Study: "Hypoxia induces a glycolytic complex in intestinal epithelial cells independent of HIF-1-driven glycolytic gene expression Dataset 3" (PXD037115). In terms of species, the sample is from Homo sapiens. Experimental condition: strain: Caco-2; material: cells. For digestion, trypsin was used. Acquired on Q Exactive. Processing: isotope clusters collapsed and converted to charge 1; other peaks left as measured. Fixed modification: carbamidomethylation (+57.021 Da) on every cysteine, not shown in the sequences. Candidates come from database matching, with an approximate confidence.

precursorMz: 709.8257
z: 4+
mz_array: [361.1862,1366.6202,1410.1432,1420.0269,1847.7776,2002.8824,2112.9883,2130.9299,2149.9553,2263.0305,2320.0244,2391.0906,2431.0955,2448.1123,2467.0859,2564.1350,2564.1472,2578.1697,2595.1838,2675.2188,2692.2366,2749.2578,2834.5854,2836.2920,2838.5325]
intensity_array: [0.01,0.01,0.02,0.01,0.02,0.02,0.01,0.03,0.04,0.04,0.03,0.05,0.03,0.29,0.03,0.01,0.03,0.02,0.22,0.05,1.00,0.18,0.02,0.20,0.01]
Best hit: SGPFGQIFRPDNFVFGQSGAGNNWAK with a calcium ion in place of two protons (+37.947 Da) (unlocalised) (0.40)
Measured neutral mass: 2835.274 Da
Assigned peaks:
y18 2002.8824
y19 2149.9553
y20 2263.0305
y21 2391.0906
y22 2448.1123
y23 2595.1838
y24 2692.2366
y25 2749.2578
y22-NH3 2431.0955
y23-NH3 2578.1697
y24-NH3 2675.2188
y25-NH3++ 1366.6202
b20-NH3 2130.9299
prec 2836.2920
NFV internal 361.1862